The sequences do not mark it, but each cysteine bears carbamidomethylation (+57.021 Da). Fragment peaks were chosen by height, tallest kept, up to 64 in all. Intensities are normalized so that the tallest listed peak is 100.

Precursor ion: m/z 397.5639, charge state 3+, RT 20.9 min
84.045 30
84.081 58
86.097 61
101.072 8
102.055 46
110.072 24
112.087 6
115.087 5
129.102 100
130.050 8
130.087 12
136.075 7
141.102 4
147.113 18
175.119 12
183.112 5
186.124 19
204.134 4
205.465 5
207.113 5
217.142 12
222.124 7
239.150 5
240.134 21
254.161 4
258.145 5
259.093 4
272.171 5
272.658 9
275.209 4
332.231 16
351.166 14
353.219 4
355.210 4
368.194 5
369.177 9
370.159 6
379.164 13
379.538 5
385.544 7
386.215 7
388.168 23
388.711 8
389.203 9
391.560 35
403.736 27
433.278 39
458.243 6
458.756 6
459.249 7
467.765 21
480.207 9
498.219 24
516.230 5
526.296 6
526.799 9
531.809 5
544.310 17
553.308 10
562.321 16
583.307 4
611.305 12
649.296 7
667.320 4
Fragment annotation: Q-NH3 immonium (84.045), K-NH3 immonium (84.081), a1 (101.072), R-NH3 immonium (112.087), y1 (175.119), b2-H2O (239.150), b2-NH3 (240.134), y6(2+) (355.210), b3-NH3 (368.194), prec-H2O(3+) (391.560), y7(2+) (403.736), y8-H2O(2+) (458.756), y8-NH3(2+) (459.249), y8(2+) (467.765), y9(2+) (531.809), y5 (553.308)
Best match: QKQPRPPPSR (confidence 99%)
Modified residues: none
Mass error: +1.6 ppm
Backbone bonds with an ion: 6 of 9
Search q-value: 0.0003
Protein's organism: Homo sapiens
Measured neutral mass: 1189.670 Da
Order taken from the database: P6-S9

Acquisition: This sample is of Homo sapiens origin. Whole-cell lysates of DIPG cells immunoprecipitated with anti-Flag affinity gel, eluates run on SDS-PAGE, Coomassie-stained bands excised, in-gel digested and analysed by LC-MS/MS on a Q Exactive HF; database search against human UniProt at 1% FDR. Protease for the digest: trypsin. Data were collected with HCD fragmentation on Q Exactive HF.